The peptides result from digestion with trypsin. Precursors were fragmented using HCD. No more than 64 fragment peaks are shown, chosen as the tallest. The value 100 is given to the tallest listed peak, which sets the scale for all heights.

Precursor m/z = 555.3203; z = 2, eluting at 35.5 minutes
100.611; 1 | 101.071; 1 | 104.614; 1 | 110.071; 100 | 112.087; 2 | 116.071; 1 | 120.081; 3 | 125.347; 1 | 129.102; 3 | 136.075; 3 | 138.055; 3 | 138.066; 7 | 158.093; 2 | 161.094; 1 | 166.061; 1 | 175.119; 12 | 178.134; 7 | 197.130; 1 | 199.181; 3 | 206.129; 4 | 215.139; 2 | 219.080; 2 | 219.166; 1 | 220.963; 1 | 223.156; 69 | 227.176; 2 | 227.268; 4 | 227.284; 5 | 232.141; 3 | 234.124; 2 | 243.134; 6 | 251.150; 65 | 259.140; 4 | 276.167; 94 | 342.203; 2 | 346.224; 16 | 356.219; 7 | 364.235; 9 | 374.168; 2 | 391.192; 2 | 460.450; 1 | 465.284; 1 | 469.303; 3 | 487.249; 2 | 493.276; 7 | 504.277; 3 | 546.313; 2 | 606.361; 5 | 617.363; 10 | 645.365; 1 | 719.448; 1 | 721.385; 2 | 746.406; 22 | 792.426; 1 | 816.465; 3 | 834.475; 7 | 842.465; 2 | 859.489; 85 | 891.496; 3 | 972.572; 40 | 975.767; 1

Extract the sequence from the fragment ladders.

The uncharged mass of the precursor at m/z 555.3203 (2+) is 1108.626 Da.

y series from the C-terminal end, starting value H2O + H+ (19.018):
y1 175.119: +156.101 = R
y2 276.167: +101.048 = T
y3 391.192: +115.025 = D
y4 504.277: +113.085 = L/I
y5 617.363: +113.086 = L/I
y6 746.406: +129.043 = E
y7 859.489: +113.083 = L/I
y8 972.572: +113.083 = L/I
Delta (MH+ - last y): 137.06 = H

The b ladder begins at 1.007 (a proton) and is read from the N-terminus:
b2 251.150: +250.143 = perhaps H + L/I (order unknown)
b3 364.235: +113.085 = L/I
b4 493.276: +129.041 = E
b5 606.361: +113.085 = L/I
b6 719.448: +113.087 = L/I
b7 834.475: +115.027 = D
Between the last b ion and the whole peptide (MH+ - H2O): 257.15 = perhaps E + K, or R + T (order unknown)

Sequence matched: HLIELLDTR (theoretical mass 1108.624 Da). Note that the steps do not separate L from I.

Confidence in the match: 99%
Assignments: 110.071: imm. H | 112.087: imm. R-NH3 | 158.093: y1-NH3+ | 175.119: y1+ | 199.181: internal LI-CO | 215.139: internal IE-CO | 223.156: a2+ | 227.176: internal LI | 243.134: internal IE | 251.150: b2+ | 259.140: y2-NH3+ | 276.167: y2+ | 342.203: internal LLD | 346.224: b3-H2O+ | 356.219: internal LIE | 364.235: b3+ | 374.168: y3-NH3+ | 391.192: y3+ | 465.284: a4+ | 469.303: internal LIEL | 487.249: y4-NH3+ | 493.276: b4+ | 504.277: y4+ | 546.313: p-H2O++ | 606.361: b5+ | 617.363: y5+ | 719.448: b6+ | 746.406: y6+ | 816.465: b7-H2O+ | 834.475: b7+ | 842.465: y7-NH3+ | 859.489: y7+ | 972.572: y8+